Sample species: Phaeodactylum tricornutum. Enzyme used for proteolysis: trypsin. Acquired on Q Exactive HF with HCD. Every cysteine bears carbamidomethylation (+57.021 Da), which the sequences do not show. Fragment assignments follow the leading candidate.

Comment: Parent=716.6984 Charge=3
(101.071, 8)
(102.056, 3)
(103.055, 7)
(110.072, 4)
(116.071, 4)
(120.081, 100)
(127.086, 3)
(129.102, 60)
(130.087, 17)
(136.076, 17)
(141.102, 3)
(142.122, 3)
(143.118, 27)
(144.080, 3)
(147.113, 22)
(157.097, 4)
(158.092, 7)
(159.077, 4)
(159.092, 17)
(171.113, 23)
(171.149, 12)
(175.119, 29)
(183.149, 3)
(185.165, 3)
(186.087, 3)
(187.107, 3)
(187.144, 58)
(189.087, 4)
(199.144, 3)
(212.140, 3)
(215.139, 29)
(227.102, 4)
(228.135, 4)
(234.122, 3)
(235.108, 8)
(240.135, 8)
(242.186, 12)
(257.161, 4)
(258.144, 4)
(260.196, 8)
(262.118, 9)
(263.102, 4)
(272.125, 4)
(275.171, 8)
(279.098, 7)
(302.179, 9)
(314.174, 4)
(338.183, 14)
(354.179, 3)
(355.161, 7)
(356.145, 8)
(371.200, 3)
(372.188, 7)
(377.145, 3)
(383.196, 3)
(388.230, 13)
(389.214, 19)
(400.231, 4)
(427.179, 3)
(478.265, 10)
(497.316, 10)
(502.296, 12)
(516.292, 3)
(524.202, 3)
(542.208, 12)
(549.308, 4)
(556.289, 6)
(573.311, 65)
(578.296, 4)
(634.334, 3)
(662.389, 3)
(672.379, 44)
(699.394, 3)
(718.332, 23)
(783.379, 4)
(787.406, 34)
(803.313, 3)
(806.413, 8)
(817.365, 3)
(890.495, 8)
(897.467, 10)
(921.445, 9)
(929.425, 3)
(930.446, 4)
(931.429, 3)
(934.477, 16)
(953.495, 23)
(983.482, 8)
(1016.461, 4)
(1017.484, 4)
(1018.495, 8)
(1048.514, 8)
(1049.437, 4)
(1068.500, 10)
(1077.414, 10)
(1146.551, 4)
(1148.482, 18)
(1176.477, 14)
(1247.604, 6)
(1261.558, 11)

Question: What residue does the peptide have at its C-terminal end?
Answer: That is arginine (R).

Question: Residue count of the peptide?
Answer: The peptide is 20 residues long.

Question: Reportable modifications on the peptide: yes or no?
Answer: No, there is none to report.

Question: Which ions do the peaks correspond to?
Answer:
y_1: 175.119
y_4: 388.230
y_5: 516.292
y_6: 573.311
y_7: 672.379
y_8: 787.406
y_9: 934.477
y_10: 1048.514
b_2: 171.113
b_9: 953.495
y_1-17: 158.092
y_2-17: 257.161
y_4-17: 371.200
y_6-17: 556.289
a_2: 143.118
internal DVG: 272.125
internal PEE: 356.145
internal DFN: 377.145
internal PEEAD: 542.208
immonium Q: 101.071
immonium E: 102.056
immonium F: 120.081

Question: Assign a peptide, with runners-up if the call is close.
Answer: {"AVIKPEEADFNFDVGQGGVR": "very high"}

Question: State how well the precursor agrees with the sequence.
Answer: The mass error is +4.0 ppm, as the calculated m/z is 716.6955.